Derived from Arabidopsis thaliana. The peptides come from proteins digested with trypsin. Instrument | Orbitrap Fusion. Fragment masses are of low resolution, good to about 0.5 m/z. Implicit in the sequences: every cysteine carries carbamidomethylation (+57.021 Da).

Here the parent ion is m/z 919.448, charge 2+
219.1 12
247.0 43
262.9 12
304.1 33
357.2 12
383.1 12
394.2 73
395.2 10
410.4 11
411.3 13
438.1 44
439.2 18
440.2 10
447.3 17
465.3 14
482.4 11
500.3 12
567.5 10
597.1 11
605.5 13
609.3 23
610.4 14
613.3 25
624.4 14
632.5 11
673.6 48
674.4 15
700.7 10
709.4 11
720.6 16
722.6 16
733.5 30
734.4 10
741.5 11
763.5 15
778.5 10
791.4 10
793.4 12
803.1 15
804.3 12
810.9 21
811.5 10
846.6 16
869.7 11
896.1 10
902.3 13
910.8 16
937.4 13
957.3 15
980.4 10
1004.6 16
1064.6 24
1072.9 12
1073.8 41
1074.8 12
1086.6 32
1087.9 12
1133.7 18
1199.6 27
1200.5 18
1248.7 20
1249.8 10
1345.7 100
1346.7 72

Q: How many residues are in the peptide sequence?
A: 16 residues long.

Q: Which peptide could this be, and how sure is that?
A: MDFVPDESAIKTDEIK
ID confidence: 0.99

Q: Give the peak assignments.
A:
a2: 219.1
b2: 247.0
b3: 394.2
b3+i: 395.2
a4: 465.3
y10(2+): 567.5
y5: 605.5
y12(2+): 673.6
y6: 733.5
y6+i: 734.4
y7: 846.6
precursor-H2O(2+): 910.8
y9: 1004.6
y10: 1133.7
y11: 1248.7
y11+i: 1249.8
y12: 1345.7
y12+i: 1346.7

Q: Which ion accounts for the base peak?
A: For m/z 1345.7, the assignment is y12: the last 12 residues (PDESAIKTDEIK), charge 1+.

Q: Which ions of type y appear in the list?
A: y5, y6, y7, y9, y10, y11 and y12.